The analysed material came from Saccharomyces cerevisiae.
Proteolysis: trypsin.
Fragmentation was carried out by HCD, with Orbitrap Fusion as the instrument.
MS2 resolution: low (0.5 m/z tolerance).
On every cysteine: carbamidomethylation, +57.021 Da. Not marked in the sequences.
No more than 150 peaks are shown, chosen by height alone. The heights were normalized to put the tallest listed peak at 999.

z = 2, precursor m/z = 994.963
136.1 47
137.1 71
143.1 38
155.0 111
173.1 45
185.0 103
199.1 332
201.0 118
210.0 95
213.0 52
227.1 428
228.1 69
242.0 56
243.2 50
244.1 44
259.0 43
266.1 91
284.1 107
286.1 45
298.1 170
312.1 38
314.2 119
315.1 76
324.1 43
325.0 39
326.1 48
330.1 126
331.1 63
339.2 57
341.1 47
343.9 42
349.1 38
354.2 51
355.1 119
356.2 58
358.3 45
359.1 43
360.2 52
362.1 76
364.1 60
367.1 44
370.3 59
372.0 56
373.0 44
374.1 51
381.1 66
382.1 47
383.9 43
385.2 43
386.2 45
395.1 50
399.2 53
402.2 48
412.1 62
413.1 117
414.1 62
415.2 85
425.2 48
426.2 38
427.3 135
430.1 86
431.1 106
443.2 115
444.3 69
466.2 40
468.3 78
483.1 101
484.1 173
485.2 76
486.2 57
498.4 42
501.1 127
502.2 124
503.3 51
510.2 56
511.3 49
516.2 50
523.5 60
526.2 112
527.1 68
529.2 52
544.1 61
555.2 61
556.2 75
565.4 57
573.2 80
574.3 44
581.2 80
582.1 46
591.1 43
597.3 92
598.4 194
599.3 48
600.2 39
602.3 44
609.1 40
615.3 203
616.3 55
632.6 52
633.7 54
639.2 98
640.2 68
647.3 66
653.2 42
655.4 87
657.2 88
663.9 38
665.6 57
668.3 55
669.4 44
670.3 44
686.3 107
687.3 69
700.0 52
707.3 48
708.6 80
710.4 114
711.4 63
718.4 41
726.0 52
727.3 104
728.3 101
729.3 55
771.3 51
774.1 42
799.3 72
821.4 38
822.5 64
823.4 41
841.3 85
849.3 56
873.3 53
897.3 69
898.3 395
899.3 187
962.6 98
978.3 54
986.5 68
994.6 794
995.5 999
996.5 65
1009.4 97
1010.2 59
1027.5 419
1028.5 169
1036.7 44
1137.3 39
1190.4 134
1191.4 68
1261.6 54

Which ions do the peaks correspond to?
227.1: b2, 1027.5: y9, 898.3: y8, 199.1: a2, 598.4: y5, 899.3: y8 isotope, 484.1: y4, 298.1: b3, 1028.5: y9 isotope, 427.3: b4, 1190.4: y10, 355.1: y3, 155.0: y1, 284.1: y2, 727.3: y6, 728.3: b7, 639.2: b6-H2O, 1009.4: y9-H2O, 266.1: y2-H2O, 657.2: b6, 841.3: y7, 581.2: y5-NH3, 485.2: y4 isotope, 556.2: b5, 799.3: b8, 137.1: y1-H2O, 1191.4: y10 isotope, 1010.2: y9-H2O isotope, 729.3: b7 isotope, 771.3: a8, 599.3: y5 isotope, 136.1: imm Y, 466.2: y4-H2O

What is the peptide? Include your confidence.
ILAEETAAYEGNENEAEK[+8.0142] [almost certain]

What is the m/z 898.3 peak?
You are looking at y8 at m/z 898.3, which corresponds to the last 8 residues (GNENEAEK), charge 1+.

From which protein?
1,3-beta-glucan synthase component FKS1 (FKS1, P38631), residues 893 to 910.

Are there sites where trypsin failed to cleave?
There are none.

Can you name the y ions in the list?
y1, y2, y3, y4, y5, y6, y7, y8, y9 and y10.